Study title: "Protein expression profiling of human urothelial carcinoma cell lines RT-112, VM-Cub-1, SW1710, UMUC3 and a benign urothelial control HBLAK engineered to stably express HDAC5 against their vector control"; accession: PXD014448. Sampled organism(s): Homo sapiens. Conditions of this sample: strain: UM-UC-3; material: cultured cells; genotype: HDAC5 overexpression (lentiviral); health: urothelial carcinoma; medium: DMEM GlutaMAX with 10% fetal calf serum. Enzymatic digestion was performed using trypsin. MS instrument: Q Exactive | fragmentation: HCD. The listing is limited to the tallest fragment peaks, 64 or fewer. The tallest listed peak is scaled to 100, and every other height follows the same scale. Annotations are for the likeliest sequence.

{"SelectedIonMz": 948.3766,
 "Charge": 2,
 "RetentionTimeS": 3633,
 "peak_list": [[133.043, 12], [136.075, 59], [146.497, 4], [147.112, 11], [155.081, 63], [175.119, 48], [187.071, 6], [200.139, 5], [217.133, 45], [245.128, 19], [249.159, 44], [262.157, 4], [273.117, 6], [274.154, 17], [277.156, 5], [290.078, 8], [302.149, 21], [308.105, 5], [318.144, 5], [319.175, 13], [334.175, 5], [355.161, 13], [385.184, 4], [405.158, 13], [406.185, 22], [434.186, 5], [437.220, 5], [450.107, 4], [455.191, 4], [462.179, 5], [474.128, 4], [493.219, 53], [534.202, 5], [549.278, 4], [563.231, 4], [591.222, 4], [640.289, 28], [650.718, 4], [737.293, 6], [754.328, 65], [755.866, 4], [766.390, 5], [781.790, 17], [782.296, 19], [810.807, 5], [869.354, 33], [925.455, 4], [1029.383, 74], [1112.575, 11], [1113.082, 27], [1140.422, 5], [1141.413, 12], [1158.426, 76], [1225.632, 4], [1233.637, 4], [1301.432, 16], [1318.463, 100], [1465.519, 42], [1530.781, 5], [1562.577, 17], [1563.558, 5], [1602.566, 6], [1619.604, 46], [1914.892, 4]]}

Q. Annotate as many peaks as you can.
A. [(175.119, "y1 +R"), (406.185, "y3 +C[Carbamidomethyl]A"), (493.219, "y4 +S"), (640.289, "y5 +F"), (754.328, "y6 +N"), (869.354, "y7 +D"), (1029.383, "y8 +C[Carbamidomethyl]"), (1158.426, "y9 +E"), (1318.463, "y10 +C[Carbamidomethyl]"), (1465.519, "y11 +F"), (1562.577, "y12 +P"), (781.790, "y12 2+"), (1619.604, "y13 +G"), (277.156, "b2 +IY"), (334.175, "b3 +G"), (1140.422, "y9-H2O"), (1301.432, "y10-NH3"), (1602.566, "y13-NH3"), (249.159, "a2"), (155.081, "int(GP)"), (217.133, "int(PF-CO)"), (245.128, "int(PF)"), (290.078, "int(C[Carbamidomethyl]E)"), (302.149, "int(GPF)"), (308.105, "int(FC[Carbamidomethyl])"), (318.144, "int(YGP)"), (405.158, "int(PFC[Carbamidomethyl])"), (450.107, "int(C[Carbamidomethyl]EC[Carbamidomethyl])"), (462.179, "int(GPFC[Carbamidomethyl])"), (534.202, "int(PFC[Carbamidomethyl]E)"), (133.043, "immonium C(cam)"), (136.075, "immonium Y"), (782.296, "y12 2+ iso1")]

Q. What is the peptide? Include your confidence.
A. IYGPFC[Carbamidomethyl]EC[Carbamidomethyl]DNFSC[Carbamidomethyl]AR, 0.99

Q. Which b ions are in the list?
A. b2 and b3.

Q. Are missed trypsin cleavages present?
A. None.

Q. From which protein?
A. Integrin beta-5 (ITGB5, P18084), residues 543 to 557.